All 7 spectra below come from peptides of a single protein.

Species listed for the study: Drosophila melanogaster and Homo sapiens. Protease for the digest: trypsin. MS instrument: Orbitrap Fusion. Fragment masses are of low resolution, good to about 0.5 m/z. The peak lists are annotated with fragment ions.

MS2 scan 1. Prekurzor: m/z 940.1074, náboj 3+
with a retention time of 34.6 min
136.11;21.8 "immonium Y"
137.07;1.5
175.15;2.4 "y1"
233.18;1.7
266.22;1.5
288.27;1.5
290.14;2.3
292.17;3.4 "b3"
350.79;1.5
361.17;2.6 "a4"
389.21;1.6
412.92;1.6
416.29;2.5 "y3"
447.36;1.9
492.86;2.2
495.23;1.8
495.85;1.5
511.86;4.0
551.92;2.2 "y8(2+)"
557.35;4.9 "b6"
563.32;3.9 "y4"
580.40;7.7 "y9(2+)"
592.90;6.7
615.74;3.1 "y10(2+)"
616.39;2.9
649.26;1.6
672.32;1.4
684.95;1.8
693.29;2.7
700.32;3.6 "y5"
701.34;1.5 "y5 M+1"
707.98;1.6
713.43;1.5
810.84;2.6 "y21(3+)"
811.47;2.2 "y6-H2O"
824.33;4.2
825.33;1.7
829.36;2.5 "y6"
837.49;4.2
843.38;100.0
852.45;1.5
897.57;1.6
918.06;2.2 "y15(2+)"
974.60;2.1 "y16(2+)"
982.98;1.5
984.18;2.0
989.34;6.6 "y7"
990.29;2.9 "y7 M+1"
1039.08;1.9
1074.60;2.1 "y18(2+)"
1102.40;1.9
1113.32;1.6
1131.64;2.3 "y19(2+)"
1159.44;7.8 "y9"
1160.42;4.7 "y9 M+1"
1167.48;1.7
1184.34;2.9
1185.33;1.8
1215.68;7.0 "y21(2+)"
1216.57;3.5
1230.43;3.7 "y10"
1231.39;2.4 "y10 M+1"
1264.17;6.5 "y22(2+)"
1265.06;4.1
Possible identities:
  GAYPPANAELMC[Carbamidomethyl]EALAGLC[Carbamidomethyl]EHFQLR (near certain)

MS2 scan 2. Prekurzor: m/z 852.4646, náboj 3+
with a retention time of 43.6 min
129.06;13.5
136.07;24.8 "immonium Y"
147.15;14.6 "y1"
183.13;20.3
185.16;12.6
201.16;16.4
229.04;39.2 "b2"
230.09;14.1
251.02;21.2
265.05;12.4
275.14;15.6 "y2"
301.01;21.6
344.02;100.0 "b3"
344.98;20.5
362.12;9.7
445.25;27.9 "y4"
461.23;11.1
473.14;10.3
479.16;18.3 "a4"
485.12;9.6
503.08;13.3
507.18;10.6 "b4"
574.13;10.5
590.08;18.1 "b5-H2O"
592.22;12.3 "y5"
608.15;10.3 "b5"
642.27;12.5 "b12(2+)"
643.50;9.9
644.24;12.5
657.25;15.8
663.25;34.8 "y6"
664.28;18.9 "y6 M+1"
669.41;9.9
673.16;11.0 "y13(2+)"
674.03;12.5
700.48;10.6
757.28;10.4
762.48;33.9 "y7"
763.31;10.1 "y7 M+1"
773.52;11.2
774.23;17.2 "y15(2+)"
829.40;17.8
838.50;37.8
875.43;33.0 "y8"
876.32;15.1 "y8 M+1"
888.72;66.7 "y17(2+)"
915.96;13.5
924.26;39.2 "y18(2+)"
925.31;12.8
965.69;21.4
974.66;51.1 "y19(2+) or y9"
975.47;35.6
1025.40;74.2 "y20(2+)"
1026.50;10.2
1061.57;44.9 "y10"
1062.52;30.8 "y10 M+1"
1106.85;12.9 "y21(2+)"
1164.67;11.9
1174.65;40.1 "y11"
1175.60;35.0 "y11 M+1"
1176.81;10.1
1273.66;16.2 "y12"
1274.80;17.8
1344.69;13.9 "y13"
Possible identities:
  LDDYTTATQAMAVLSVLVAFGLKK (near certain)

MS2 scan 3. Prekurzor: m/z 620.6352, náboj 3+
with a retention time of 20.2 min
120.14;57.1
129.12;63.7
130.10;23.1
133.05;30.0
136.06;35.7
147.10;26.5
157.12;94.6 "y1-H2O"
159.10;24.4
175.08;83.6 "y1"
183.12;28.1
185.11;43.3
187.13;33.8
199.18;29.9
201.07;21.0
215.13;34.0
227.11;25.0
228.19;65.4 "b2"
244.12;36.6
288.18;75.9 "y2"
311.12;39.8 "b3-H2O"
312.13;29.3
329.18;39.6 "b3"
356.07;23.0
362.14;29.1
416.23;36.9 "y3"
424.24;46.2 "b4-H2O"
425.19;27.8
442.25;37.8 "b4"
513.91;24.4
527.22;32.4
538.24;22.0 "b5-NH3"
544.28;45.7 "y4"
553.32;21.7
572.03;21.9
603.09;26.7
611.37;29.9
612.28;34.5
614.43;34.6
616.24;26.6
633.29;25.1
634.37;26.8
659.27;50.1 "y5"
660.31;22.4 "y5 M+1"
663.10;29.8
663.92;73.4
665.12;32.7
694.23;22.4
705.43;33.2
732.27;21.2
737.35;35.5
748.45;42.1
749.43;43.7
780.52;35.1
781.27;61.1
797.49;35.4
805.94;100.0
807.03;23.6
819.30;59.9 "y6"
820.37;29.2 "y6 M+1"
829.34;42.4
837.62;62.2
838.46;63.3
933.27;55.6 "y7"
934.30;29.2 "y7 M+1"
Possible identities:
  LNTIIDQENC[Carbamidomethyl]DQQLR (near certain)

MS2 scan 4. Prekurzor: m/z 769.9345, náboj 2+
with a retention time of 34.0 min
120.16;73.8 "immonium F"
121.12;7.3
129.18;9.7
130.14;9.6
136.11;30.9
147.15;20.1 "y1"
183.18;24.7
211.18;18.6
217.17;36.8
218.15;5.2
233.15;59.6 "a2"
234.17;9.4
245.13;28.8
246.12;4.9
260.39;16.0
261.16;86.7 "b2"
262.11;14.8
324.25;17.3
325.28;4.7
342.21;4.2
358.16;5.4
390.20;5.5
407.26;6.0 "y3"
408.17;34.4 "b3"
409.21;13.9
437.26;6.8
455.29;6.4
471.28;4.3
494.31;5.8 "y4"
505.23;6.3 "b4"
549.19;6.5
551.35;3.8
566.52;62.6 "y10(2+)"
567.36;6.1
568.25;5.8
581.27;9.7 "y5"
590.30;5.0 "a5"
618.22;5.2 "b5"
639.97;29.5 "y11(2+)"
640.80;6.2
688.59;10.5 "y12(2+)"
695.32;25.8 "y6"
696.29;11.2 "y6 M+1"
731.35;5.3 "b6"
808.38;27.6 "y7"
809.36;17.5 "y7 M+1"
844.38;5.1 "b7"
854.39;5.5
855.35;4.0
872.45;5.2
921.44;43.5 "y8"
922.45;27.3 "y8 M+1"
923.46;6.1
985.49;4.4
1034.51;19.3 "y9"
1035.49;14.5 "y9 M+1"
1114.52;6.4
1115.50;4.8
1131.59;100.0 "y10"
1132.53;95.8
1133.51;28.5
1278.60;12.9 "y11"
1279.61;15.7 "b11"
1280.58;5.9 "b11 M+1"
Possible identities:
  YPFPILINSSFIK (near certain)

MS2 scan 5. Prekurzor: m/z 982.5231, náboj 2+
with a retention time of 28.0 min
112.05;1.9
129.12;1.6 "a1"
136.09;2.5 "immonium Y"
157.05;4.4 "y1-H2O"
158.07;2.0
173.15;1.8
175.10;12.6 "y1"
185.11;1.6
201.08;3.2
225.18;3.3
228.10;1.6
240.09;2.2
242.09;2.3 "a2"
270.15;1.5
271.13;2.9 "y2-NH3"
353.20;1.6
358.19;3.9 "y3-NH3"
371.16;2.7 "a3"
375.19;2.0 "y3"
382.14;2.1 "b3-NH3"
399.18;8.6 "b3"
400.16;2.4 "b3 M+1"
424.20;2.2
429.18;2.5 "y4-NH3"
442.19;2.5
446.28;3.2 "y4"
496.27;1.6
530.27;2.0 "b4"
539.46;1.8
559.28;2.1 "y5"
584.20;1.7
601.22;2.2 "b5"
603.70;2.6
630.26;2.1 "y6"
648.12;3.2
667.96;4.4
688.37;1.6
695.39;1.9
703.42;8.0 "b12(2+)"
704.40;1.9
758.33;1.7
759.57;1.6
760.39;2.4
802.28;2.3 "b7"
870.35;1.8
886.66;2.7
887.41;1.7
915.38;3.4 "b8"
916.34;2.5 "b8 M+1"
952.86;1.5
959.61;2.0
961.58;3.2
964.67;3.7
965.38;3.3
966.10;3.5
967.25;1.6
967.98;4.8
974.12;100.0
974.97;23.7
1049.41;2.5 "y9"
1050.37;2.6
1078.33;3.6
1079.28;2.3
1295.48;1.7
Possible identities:
  RLEMASNLYQQALASLR (near certain)

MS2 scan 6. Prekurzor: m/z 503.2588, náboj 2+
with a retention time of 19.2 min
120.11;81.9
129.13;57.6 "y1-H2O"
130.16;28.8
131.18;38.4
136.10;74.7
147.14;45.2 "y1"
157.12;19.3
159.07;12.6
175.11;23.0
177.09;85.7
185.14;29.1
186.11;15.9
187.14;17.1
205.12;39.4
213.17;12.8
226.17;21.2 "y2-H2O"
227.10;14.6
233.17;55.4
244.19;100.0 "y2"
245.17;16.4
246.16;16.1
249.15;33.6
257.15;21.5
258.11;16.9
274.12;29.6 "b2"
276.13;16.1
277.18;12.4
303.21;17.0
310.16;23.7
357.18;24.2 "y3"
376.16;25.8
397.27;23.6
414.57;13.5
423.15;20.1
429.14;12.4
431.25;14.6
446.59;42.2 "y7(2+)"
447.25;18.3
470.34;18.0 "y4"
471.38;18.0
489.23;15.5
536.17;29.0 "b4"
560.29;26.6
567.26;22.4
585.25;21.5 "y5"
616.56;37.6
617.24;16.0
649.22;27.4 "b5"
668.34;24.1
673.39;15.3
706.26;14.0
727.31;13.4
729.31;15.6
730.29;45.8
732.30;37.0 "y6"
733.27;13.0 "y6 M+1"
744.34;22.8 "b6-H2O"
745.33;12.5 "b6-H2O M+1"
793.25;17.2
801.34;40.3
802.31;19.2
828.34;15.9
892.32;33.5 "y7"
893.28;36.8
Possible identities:
  LC[Carbamidomethyl]M[Oxidation]DLLPK (near certain)

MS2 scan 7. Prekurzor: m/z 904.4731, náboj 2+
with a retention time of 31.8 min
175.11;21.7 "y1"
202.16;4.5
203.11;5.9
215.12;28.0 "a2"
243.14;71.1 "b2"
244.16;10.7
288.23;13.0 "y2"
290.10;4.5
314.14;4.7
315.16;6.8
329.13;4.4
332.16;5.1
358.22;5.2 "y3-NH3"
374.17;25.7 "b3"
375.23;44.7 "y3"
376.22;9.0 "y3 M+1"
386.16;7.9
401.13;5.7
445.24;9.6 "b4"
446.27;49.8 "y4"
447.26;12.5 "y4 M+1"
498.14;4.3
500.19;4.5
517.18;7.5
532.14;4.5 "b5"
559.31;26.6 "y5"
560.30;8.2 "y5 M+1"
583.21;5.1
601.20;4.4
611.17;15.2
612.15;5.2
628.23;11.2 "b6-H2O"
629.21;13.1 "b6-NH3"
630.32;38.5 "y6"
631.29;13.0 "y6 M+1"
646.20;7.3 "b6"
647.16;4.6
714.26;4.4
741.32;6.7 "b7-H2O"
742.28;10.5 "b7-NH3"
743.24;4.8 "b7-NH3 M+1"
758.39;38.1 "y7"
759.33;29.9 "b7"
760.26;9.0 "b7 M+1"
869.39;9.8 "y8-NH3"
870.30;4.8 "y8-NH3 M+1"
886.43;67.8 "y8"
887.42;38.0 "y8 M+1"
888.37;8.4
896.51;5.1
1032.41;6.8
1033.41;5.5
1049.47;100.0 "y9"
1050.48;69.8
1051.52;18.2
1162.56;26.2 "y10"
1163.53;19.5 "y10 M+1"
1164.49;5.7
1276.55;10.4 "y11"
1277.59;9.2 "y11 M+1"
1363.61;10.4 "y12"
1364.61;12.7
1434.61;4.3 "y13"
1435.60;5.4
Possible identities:
  LEMASNLYQQALASLR (near certain)

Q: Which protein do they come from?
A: Integrator complex subunit 7 (defl, Q9VT41, Drosophila melanogaster).

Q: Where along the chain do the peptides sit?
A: YPFPILINSSFIK (57-69), LCMDLLPK (219-226), LDDYTTATQAMAVLSVLVAFGLKK (349-372), GAYPPANAELMCEALAGLCEHFQLR (440-464), LNTIIDQENCDQQLR (505-519), RLEMASNLYQQALASLR (634-650), LEMASNLYQQALASLR (635-650).

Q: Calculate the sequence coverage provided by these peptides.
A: The sequence coverage is 102 of 1001 residues, equal to 10%.